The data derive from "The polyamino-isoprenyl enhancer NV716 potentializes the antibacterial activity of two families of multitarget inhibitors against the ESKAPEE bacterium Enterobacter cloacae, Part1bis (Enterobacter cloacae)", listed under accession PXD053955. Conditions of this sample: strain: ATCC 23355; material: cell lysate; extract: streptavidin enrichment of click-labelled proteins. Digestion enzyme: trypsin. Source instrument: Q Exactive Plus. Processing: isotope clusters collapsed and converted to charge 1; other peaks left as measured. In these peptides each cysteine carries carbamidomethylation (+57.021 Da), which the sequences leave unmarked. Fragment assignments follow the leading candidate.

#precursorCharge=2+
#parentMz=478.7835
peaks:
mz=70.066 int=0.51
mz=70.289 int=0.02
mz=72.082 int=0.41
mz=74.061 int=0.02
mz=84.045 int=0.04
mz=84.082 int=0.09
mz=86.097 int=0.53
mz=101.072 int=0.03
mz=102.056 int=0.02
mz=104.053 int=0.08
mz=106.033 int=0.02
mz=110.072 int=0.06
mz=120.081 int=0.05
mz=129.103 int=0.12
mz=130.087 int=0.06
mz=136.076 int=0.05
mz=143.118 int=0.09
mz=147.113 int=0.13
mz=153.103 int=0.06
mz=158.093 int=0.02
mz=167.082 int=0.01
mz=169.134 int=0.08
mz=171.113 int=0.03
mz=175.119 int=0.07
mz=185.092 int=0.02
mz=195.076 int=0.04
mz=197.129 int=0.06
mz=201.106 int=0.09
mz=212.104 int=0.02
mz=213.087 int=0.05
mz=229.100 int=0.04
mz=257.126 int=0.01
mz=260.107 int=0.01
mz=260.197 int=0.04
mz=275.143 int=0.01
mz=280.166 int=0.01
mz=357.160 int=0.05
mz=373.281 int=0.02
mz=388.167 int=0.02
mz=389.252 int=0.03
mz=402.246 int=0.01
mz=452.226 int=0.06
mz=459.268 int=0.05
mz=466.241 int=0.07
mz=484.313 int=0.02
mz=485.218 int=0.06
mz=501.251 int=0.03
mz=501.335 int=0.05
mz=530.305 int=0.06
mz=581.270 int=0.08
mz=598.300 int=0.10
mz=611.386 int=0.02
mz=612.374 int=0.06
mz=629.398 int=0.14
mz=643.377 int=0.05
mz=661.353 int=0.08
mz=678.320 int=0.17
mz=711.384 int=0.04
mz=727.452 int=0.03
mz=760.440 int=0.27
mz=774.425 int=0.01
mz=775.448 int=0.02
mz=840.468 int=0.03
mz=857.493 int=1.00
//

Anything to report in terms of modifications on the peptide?
No.

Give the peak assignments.
m/z 70.07: immonium P
m/z 72.08: immonium V
m/z 84.05: immonium Q-NH3
m/z 84.08: immonium K-NH3
m/z 86.10: immonium L/I
m/z 101.07: immonium Q
m/z 104.05: immonium M
m/z 129.10: y(1)-H2O
m/z 130.09: y(1)-NH3
m/z 147.11: y(1)
m/z 169.13: a(2)
m/z 197.13: b(2)
m/z 201.11: internal-PM-CO
m/z 229.10: internal-PM
m/z 257.13: internal-QQ
m/z 260.11: internal-MQ
m/z 260.20: y(2)
m/z 357.16: internal-PMQ
m/z 373.28: y(3)
m/z 388.17: internal-MQQ
m/z 484.31: y(4)-NH3
m/z 485.22: internal-PMQQ
m/z 501.25: internal-MQQL
m/z 501.34: y(4)
m/z 598.30: internal-PMQQL
m/z 612.37: y(5)-NH3
m/z 629.40: y(5)
m/z 711.38: internal-PMQQLL
m/z 760.44: y(6)
m/z 840.47: y(7)-NH3
m/z 857.49: y(7)

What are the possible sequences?
- VPMQQLLK (99%)

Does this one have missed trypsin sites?
None present.

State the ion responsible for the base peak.
m/z 857.493 corresponds to y(7), i.e. the last 7 residues (PMQQLLK), charge 1+.

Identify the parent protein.
Ribonucleoside-diphosphate reductase (DN595_02570, A0AB37VNB7), residues 709 to 716 (shared; other genes: 8).

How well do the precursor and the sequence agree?
Theoretical m/z 478.7835; mass error 0.0 ppm.